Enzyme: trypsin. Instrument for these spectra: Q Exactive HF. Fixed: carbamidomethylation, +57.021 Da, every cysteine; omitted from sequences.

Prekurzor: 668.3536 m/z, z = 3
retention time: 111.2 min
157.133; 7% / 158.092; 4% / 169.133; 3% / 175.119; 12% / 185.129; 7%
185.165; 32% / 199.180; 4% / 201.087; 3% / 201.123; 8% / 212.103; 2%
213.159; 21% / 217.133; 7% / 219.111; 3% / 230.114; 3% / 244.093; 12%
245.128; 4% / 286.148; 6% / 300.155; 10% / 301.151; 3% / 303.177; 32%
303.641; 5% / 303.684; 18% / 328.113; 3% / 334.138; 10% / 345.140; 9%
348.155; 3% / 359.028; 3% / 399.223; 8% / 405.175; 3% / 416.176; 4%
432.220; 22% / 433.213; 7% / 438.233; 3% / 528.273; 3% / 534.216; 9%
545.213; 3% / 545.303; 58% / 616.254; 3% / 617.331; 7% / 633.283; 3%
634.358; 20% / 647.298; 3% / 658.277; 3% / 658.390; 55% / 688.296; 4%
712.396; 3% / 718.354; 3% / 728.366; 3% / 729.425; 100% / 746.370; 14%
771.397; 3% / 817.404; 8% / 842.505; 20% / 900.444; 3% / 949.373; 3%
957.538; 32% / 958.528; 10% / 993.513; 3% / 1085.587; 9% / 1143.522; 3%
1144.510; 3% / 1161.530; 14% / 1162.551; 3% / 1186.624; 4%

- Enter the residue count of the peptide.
  Its length is 18 residues.

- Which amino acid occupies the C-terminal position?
  It is arginine (R).

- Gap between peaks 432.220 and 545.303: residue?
  The residue mass of leucine or isoleucine (L/I) is 113.084, which matches the gap of 113.083.

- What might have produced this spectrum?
  VLADFAEATQDIAIIEQR, probability 0.99

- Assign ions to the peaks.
  175.119 y1
303.177 y2
432.220 y3
545.303 y4
658.390 y5
729.425 y6
842.505 y7
957.538 y8
1085.587 y9
1186.624 y10
213.159 b2
399.223 b4
617.331 b6
746.370 b7
817.404 b8
1161.530 b11
158.092 y1-NH3
286.148 y2-NH3
712.396 y6-NH3
528.273 b5-H2O
728.366 b7-H2O
900.444 b9-H2O
1143.522 b11-H2O
1144.510 b11-NH3
185.165 a2
157.133 internal-LA-CO
185.129 internal-LA
201.087 internal-AE
212.103 internal-TQ-H2O
219.111 internal-FA
230.114 internal-TQ
244.093 internal-QD
300.155 internal-LAD
301.151 internal-ATQ
334.138 internal-ADF
345.140 internal-TQD
348.155 internal-FAE
405.175 internal-ADFA
416.176 internal-ATQD

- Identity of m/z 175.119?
  The peak at m/z 175.119 is assigned to y1, which represents the last residue (R), charge 1+.